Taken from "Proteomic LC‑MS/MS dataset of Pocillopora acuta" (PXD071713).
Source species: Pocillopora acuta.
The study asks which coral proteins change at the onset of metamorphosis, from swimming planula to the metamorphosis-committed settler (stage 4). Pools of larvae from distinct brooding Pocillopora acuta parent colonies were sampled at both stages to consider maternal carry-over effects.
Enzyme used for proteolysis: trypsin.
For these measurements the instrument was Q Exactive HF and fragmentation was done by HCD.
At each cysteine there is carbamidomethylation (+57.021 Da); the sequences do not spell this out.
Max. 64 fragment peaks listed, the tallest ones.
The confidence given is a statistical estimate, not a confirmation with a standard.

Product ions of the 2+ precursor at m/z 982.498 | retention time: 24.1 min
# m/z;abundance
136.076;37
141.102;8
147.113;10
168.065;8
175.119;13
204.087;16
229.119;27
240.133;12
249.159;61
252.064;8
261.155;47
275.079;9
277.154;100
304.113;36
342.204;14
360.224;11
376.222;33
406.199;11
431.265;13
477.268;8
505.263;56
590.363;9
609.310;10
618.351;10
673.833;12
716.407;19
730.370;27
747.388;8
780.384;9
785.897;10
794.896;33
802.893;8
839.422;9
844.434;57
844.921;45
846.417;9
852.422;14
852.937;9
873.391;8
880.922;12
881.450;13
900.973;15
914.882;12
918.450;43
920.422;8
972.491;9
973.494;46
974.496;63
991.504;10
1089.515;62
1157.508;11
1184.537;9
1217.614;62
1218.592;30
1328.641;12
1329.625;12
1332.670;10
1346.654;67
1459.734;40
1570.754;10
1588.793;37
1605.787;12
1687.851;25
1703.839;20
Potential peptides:
1) YLVEIEKDEEREAVGGK, probability 99%
Mods: none; Molecular formula: C85H138N22O31; Calculated monoisotopic mass: 1962.9898 Da; Matched intensity: 74%; Cleavages seen: 13 of 16; Neutral mass: 1962.981 Da; Order taken from the database: R11-E12
Fragment matches: 147.113 y1; 261.155 y3; 360.224 y4; 431.265 y5; 716.407 y7; 974.496 y9; 1089.515 y10; 1217.614 y11; 609.310 y11++; 1346.654 y12; 673.833 y12++; 1459.734 y13; 730.370 y13++; 1588.793 y14; 794.896 y14++; 1687.851 y15; 844.434 y15++; 900.973 y16++; 277.154 b2; 376.222 b3; 505.263 b4; 618.351 b5; 747.388 b6; 802.893 b13++; 1703.839 b14; 852.422 b14++; 1328.641 y12-H2O; 1329.625 y12-NH3; 1570.754 y14-H2O; 785.897 y14-H2O++; 972.491 b8-H2O; 249.159 a2; 477.268 a4; 973.494 p-H2O++; 229.119 int VE; 342.204 int LVE; 136.076 Y immonium